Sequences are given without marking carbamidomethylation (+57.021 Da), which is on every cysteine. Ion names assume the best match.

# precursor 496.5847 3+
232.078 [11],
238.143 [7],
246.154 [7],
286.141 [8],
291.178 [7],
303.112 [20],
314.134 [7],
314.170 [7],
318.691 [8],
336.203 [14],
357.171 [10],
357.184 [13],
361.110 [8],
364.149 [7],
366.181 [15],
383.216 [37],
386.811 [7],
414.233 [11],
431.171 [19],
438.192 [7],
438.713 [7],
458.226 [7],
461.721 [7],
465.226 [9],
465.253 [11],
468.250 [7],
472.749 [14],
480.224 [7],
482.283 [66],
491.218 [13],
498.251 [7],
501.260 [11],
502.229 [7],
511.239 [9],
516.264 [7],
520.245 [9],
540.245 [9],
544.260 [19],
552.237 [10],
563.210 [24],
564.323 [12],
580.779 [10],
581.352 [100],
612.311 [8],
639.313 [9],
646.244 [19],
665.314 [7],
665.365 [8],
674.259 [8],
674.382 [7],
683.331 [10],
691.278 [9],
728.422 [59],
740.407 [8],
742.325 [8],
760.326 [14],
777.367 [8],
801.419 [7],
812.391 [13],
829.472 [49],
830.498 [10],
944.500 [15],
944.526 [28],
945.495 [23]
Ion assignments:
y5	581.352
y4	482.283
y6	728.422
y7	829.472
y3	383.216
b3	303.112
b5	431.171
b6	544.260
y8	944.500
y3-17	366.181
internal VVH	336.203
b8	760.326
y8^2	472.749
y5-17	564.323
b2	232.078
y4-17	465.253
internal GID	286.141
b8-18	742.325
internal DTF	364.149
y2	246.154
y5^2	291.178
a6	516.264
Rank 1: CAAAGIDTFVVHAR
Chance of being right: 99%
Modifications: only the fixed ones
Calculated monoisotopic mass: 1486.7351 Da
Precursor error: -1.9 ppm
Intensity explained: 55%
Backbone bonds with an ion: 10 of 13
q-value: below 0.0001
Taxon: Caulobacter vibrioides
Precursor neutral mass: 1486.732 Da
Order not shown by the fragments: C1-A2, A4-G5, A13-R14

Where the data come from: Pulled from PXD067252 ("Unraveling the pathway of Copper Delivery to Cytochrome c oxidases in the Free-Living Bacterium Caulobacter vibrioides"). Organism: Caulobacter vibrioides NA1000. Protein digestion was performed with trypsin. Which instrument? timsTOF Pro.